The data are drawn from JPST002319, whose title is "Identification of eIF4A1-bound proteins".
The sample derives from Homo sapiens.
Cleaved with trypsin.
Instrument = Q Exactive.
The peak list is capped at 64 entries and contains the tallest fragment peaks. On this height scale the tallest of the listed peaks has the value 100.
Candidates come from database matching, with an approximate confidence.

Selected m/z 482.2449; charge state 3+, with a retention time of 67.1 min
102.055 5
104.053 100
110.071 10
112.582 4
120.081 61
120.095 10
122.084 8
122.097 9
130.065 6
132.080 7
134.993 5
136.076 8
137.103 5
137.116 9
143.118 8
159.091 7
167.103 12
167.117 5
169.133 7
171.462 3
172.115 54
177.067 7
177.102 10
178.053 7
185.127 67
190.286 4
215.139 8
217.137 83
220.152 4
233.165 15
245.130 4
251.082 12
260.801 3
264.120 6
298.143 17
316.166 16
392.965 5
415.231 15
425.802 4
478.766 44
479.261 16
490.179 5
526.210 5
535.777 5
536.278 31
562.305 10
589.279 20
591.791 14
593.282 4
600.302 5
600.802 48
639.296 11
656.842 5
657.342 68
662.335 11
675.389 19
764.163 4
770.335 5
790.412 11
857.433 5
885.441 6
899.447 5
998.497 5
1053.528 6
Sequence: MLEDR[Label:13C(6)15N(4)]DLFVMR[Label:13C(6)15N(4)]
Probability correct: 99%
Modifications: a heavy SILAC label on R5 and a heavy SILAC label on R11
Molecular formula: C49[13C]12H101N9[15N]8O18S2
Precursor error: +0.8 ppm
Bond coverage: 10 of 10
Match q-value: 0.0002
From protein: Eukaryotic translation initiation factor 3 subunit A (EIF3A, Q14152)
Measured neutral mass: 1443.713 Da
Order taken from the database: none
Matched peaks:
y1 +R[Label:13C(6)15N(4)]: 185.127
y2 +M: 316.166
y3 +V: 415.231
y4 +F: 562.305
y5 +L: 675.389
y6 +D: 790.412
y7^2 +R[Label:13C(6)15N(4)]: 478.766
y8^2 +D: 536.278
y9^2 +E: 600.802
y10^2 +L: 657.342
b2 +ML: 245.130
b6: 770.335
y1-18: 167.117
y8-18: 1053.528
y9-18^2: 591.791
a2: 217.137
int(EDR[Label:13C(6)15N(4)]D): 526.210
immonium E: 102.055
immonium M: 104.053
immonium F: 120.081